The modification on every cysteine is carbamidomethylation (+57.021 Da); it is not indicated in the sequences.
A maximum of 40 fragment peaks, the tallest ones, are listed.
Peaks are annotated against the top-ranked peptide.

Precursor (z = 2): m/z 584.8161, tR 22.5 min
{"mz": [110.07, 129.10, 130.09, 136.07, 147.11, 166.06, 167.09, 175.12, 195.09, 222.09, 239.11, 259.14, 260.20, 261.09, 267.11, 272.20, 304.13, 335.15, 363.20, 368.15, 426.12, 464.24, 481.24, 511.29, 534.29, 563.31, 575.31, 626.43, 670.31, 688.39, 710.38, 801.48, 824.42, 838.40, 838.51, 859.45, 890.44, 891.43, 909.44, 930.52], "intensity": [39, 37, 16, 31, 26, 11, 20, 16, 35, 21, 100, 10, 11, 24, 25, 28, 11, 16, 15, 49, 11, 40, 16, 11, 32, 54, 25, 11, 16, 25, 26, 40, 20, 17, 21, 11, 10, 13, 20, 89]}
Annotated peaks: y1 +K 147.11 | y2 +I 260.20 | y5 +NNS 575.31 | y6 +I 688.39 | y7 +L 801.48 | y8 +E 930.52 | y9^2 +H 534.29 | b2 +TH 239.11 | b3 +E 368.15 | b4 +L 481.24 | b8 909.44 | y1-H2O 129.10 | y1-NH3 130.09 | b8-H2O 891.43 | int(HE) 267.11 | immonium H 110.07
Assignment: THELINNSIK, confident, 99%
Formula: C50H85N15O17; Calculated monoisotopic mass: 1167.6248 Da; Explained intensity: 54%; Cleavages seen: 7 of 9; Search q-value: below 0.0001; Species: Flavobacterium johnsoniae; Measured neutral mass: 1167.618 Da

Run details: Species of origin: Flavobacterium johnsoniae UW101. Enzyme: trypsin. For these measurements the instrument was Orbitrap Fusion Lumos.